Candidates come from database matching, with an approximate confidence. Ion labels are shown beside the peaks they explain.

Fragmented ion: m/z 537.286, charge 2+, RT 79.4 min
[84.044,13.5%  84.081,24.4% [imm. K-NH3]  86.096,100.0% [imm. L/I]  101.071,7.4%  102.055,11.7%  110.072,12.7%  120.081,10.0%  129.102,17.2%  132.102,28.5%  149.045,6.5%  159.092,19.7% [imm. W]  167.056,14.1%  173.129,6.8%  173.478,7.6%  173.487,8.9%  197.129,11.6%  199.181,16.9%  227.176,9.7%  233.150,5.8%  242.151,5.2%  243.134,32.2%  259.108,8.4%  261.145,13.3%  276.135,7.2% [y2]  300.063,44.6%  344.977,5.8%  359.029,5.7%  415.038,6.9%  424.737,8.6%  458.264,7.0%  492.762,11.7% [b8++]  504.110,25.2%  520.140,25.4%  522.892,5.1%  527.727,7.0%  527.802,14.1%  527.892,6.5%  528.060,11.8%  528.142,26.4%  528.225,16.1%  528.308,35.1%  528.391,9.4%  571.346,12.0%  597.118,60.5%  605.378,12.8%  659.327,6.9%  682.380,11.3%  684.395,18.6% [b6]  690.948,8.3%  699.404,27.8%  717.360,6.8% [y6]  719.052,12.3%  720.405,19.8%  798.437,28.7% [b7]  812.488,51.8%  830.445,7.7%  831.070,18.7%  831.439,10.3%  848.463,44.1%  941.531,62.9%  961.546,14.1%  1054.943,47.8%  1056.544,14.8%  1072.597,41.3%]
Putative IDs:
#1 KLDDLVNWA | 0.98
Modifications: none
From protein: NADH dehydrogenase [ubiquinone] iron-sulfur protein 7, mitochondrial (NDUFS7, O75251)
Organism: Homo sapiens
Neutral mass: 1072.557 Da
Probable co-eluting peptide: ILQDGRIFI, charge 2, m/z 537.82; its peaks: 132.102: y1, 227.176: b2, 605.378: y5, 720.405: y6, 848.463: y7, 961.546: y8

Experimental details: Organism: Homo sapiens. Conditions of this sample: run type: fraction series; strain: SK-N-MC expressing HLA-A*02:01; material: cells; health: Ewing sarcoma; treatment: untreated; extract: HLA class I peptides (bb7.2 immunoprecipitation); fraction: 7. Data were acquired on peptides that had not been treated with a protease. MS used: Orbitrap Fusion.